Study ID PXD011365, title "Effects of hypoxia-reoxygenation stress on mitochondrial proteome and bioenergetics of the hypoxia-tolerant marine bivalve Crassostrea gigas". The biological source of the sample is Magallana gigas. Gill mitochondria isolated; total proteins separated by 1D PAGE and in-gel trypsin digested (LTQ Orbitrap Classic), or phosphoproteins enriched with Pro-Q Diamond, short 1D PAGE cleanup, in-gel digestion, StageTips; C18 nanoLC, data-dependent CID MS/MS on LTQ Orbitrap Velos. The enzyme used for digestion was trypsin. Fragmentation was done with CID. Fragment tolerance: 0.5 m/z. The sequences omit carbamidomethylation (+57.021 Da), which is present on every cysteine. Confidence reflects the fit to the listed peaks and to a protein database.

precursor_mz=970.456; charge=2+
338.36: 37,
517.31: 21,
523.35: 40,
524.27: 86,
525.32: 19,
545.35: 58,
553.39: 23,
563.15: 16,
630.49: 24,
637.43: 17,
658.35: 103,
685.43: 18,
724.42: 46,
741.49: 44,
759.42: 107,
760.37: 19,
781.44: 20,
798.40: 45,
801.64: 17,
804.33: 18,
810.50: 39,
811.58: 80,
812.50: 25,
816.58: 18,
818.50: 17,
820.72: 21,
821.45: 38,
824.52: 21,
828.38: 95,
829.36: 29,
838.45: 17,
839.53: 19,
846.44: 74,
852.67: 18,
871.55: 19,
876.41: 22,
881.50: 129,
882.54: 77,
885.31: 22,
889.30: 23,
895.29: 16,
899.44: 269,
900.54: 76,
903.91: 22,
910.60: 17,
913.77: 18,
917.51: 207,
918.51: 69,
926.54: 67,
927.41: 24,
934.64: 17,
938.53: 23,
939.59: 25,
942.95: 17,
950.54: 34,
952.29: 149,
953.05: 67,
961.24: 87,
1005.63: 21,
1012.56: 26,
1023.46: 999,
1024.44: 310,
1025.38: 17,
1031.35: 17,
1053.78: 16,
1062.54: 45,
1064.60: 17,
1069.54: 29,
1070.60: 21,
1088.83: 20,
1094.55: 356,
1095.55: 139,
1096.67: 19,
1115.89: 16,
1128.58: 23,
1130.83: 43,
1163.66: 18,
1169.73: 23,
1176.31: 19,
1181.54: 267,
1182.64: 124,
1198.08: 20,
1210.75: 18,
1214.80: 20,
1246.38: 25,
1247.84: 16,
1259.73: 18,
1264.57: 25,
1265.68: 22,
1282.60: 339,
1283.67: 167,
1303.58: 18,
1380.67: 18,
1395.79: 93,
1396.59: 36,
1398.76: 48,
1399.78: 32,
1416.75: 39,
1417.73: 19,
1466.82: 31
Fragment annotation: 338.36 is y2; 524.27 is y4; 724.42 is y6; 926.54 is y8; 1023.46 is y9; 1094.55 is y10; 1181.54 is y11; 1282.60 is y12; 1395.79 is y13; 1466.82 is y14; 545.35 is b5; 658.35 is b6; 759.42 is b7; 846.44 is b8; 917.51 is b9; 1303.58 is b13; 1416.75 is b14; 1264.57 is y12-18; 741.49 is b7-18; 828.38 is b8-18; 899.44 is b9-18; 1398.76 is b14-18; 517.31 is a5; 961.24 is p-18(2+); 525.32 is y4+i; 760.37 is b7+i; 829.36 is b8-18+i; 900.54 is b9-18+i; 918.51 is b9+i; 927.41 is y8+i; 1024.44 is y9+i; 1095.55 is y10+i; 1182.64 is y11+i; 1283.67 is y12+i; 1399.78 is b14-18+i; 1417.73 is b14+i
Suggested sequence: GLE(me)CAITSAPDSSIGEYR (85%)
Mods: methylation on E3 | Elemental formula: C81H130N22O31S | Monoisotopic mass: 1938.8993 Da | Intensity explained: 71% | Backbone bonds with an ion: 11 of 17 | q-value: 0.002 | Observed mass: 1938.897 Da